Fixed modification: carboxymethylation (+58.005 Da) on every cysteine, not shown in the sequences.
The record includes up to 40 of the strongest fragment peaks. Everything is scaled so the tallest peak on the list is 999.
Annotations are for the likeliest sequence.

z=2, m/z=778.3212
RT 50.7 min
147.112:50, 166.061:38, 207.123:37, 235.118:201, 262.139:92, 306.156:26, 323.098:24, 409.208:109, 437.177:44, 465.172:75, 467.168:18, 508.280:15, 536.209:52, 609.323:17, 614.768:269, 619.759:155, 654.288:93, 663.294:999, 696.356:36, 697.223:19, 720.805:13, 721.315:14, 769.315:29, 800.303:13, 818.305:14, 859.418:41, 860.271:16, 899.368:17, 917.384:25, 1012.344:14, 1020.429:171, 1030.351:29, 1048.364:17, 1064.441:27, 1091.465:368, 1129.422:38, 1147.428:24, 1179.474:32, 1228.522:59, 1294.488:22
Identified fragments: 147.112 y1, 262.139 y2, 409.208 y3, 508.280 y4, 609.323 y5, 696.356 y6, 859.418 y7, 1020.429 y8, 1091.465 y9, 1228.522 y10, 614.768 y10++, 663.294 y11++, 720.805 y12++, 465.172 b4, 536.209 b5, 697.223 b6, 1048.364 b9, 1147.428 b10, 654.288 y11-H2O++, 1030.351 b9-H2O, 1129.422 b10-H2O, 437.177 a4, 769.315 precursor-H2O++, 207.123 internal PH-CO, 235.118 internal PH, 306.156 internal PHA, 467.168 internal PHAC
Candidate sequences:
* DDPHACYSTVFDK | 99%
Mods: only the fixed ones; Elemental formula: C67H94N16O25S; Monoisotopic mass: 1554.6297 Da; Precursor error: -1.2 ppm; Explained intensity: 88%; Bond coverage: 12 of 12; Source protein: Albumin (ALB, P02769); Position in protein: 387-399; Organism: Bos taurus; Residues the ladder does not order: none

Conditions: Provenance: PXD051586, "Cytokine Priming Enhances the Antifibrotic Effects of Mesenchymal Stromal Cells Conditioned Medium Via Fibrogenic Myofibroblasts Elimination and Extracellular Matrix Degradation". The sample was taken from Homo sapiens. Recorded for this sample: strain: adipose-derived mesenchymal stromal cells; material: conditioned medium; treatment: none (resting); extract: proteins retained on 3 kDa filter. The protease here was trypsin. Which instrument? Orbitrap Fusion.